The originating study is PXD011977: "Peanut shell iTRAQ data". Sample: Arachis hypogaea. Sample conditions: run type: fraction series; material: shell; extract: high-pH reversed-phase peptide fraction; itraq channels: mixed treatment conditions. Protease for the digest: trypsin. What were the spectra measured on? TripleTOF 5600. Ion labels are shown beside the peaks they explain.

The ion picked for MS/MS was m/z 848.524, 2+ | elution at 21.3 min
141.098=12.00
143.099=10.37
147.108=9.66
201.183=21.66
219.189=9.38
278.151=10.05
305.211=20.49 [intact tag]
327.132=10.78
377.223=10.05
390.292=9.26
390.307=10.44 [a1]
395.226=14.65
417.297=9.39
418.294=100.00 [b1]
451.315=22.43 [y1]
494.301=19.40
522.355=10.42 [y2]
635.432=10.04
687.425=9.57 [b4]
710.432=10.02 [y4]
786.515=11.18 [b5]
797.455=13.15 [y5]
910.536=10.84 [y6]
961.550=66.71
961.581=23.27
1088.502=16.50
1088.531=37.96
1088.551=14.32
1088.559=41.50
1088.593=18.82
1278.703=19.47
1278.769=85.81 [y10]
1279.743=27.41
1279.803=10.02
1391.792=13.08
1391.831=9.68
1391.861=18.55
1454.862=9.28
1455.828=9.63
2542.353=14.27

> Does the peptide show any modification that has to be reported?
Yes: an iTRAQ 8-plex tag on the N-terminus and an iTRAQ 8-plex tag on K11.

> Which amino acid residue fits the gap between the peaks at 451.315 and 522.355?
Difference 71.040, in line with alanine (A) (residue mass 71.037).

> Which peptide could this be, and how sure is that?
1. [iTRAQ8plex]-LPTAVLSTSAK[iTRAQ8plex], probability 99%

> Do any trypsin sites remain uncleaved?
No, none.

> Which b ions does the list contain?
b1, b4 and b5.

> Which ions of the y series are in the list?
y1, y2, y4, y5, y6 and y10.